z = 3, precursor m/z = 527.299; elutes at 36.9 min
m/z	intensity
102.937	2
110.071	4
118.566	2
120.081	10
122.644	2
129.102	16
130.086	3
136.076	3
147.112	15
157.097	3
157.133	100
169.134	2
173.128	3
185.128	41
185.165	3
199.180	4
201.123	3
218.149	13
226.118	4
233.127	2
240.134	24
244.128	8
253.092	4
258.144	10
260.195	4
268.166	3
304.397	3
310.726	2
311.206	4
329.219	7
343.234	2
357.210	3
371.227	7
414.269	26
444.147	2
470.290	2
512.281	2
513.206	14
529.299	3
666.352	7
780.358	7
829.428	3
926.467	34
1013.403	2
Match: ALVGSLLPYHDPVAK, tentative; else AIVGSLLPYHDPVAK, tentative
These differ only by I and L, which have the same mass.
Observed mass: 1578.875 Da
Annotated peaks under the best match: 110.07 [immonium H] | 129.10 [y1-H2O] | 130.09 [y1-NH3] | 136.08 [immonium Y] | 147.11 [y1] | 157.10 [int VG] | 157.13 [a2] | 185.13 [b2] | 201.12 [y2-NH3] | 218.15 [y2] | 226.12 [int VGS-H2O] | 240.13 [int GSL-H2O] | 244.13 [int VGS] | 253.09 [int HD] | 258.14 [int GSL] | 268.17 [int PVA] | 357.21 [int LVGS] | 371.23 [int GSLL] | 414.27 [y4] | 513.21 [int PYHD] | 529.30 [y5] | 666.35 [y6] | 926.47 [y8]

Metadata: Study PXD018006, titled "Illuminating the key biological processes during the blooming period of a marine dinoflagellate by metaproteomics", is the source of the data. Sample origin: Prorocentrum donghaiense. Digestion: trypsin. Acquisition: HCD on Q Exactive HF.